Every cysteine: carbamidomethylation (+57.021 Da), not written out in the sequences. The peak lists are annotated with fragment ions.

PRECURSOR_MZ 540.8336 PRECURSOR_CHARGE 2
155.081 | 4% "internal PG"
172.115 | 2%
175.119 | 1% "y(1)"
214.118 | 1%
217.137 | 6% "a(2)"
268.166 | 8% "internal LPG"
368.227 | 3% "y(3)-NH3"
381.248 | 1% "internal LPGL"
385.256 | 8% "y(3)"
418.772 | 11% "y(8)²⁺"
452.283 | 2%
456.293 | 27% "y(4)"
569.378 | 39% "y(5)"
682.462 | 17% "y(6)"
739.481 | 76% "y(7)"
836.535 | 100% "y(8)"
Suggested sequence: MLPGLLAPLR
Confidence in the match: firm, 99%
PTMs: none
Chemical formula: C50H89N13O11S
Mass error: +0.1 ppm
Intensity explained: 98%
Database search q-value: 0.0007
Species: Homo sapiens
Cleavage: one end was not made by the enzyme
Order taken from the database: M1-L2, P8-L9

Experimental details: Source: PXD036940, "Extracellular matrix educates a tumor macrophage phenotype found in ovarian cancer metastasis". Organism(s): Homo sapiens. Proteins were cut into peptides with trypsin. Mass spectrometer used: Q Exactive.